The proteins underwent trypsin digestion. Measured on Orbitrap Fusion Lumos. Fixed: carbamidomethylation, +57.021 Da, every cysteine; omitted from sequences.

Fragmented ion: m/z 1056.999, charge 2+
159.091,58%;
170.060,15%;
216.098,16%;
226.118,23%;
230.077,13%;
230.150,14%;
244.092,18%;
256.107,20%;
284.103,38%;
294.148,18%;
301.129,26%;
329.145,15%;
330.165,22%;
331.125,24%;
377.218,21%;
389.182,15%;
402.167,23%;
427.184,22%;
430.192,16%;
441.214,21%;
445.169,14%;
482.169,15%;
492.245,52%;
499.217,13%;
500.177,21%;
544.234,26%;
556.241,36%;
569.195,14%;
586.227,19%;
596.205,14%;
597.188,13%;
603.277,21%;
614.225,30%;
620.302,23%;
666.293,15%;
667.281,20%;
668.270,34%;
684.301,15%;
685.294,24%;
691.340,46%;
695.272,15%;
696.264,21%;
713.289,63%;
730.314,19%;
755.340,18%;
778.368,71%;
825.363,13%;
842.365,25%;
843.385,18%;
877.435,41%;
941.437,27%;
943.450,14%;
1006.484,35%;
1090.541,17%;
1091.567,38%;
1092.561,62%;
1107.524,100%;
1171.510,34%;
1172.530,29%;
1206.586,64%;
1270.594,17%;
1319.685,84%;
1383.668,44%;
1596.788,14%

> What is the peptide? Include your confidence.
WNTDNVLVTEVSAQDFM(+15.99)K
How sure: 99%

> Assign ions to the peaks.
159.091 = imm. W, 230.150 = y2-CH4SO, 284.103 = b2-NH3, 294.148 = y2, 301.129 = b2, 329.145 = internal-DNV, 330.165 = internal-VTE, 331.125 = internal-NTD, 377.218 = y3-CH4SO, 430.192 = internal-TDNV, 441.214 = y3, 445.169 = internal-NTDN, 492.245 = y4-CH4SO, 500.177 = b4-NH3, 556.241 = y4, 614.225 = b5-NH3, 620.302 = y5-CH4SO, 666.293 = y5-H2O, 667.281 = y5-NH3, 684.301 = y5, 691.340 = y6-CH4SO, 713.289 = b6-NH3, 730.314 = b6, 755.340 = y6, 778.368 = y7-CH4SO, 842.365 = y7, 843.385 = b7, 877.435 = y8-CH4SO, 941.437 = y8, 1006.484 = y9-CH4SO, 1107.524 = y10-CH4SO, 1171.510 = y10, 1270.594 = y11, 1319.685 = y12-CH4SO, 1383.668 = y12, 1596.788 = y14

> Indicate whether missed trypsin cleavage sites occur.
None.

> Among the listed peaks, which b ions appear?
b2, b6 and b7.